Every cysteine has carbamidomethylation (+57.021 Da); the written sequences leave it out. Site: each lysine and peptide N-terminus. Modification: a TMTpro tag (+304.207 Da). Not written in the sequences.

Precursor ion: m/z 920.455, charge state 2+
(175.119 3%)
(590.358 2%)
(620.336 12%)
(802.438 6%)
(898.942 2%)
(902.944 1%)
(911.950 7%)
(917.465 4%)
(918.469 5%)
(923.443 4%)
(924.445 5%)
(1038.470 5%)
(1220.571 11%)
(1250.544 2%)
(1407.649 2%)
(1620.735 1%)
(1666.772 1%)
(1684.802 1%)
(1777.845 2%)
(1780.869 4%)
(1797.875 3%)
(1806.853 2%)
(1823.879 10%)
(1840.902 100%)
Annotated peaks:
y1 +R: 175.12
y6: 620.34
y9 +STD: 923.44
y10 +D: 1038.47
y12 +PD: 1250.54
b2 +ER: 590.36
b4 +PD: 802.44
b5 +D: 917.47
b8 +STD: 1220.57
b5 13C: 918.47
Possible peptides:
#1 ERPDDSTDGTSLSR, 90%
Modifications: only the fixed ones
Monoisotopic mass: 1838.8931 Da
Matched intensity: 28%
Cleavages seen: 5 of 13
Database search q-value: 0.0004
From protein: Transforming growth factor beta-1-induced transcript 1 protein (TGFB1I1, A0A9F5MWV2)
Residues: 156-169
Species: Python bivittatus
Observed mass: 1838.895 Da

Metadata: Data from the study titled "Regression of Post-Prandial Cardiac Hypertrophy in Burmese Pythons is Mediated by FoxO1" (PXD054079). Source organism: Python bivittatus. Experimental condition: material: heart ventricle tissue; mixed: pooled feeding timepoints (TMT multiplex). The protease here was trypsin. These spectra were measured on Q Exactive HF-X. These are deconvoluted peaks, so an ion of higher charge, the precursor included, can appear at its 1+ m/z.